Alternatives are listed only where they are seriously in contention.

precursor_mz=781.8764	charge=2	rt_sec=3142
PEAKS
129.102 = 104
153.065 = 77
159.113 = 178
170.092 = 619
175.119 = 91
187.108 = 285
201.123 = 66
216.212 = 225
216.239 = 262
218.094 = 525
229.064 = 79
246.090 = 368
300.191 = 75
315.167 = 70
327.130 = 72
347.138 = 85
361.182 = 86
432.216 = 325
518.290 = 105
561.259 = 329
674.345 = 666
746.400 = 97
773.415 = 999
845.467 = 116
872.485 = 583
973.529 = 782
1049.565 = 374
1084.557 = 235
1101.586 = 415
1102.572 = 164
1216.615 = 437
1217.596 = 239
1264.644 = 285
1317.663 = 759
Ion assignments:
y1: 175.119
internal TV: 201.123
a2: 218.094
b2-NH3: 229.064
b2: 246.090
b3: 347.138
y3: 361.182
y4: 432.216
y5: 561.259
y6: 674.345
y7: 773.415
y8: 872.485
y9: 973.529
y10-NH3: 1084.557
y10: 1101.586
y11: 1216.615
y12: 1317.663
Peptide call: NMTDQTVVLEAGER (99%)
PTMs: none | Theoretical neutral mass: 1561.7406 Da | Precursor error: -1.5 ppm | Cleavages seen: 11 of 13 | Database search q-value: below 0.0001
Probably mixed in: SVLSQGFVLDGKGEK [z=2] - b2 187.108, b3 300.191, y5 518.290, y7 746.400, y8 845.467, y10 1049.565, y12 1264.644

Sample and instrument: Sample organism: Streptococcus mutans serotype C. Conditions of this sample: material: cytoplasmic membrane; medium: Terleckyj defined medium; genotype: srtA deletion. Protein cleavage by trypsin. The spectra were recorded on Q Exactive HF.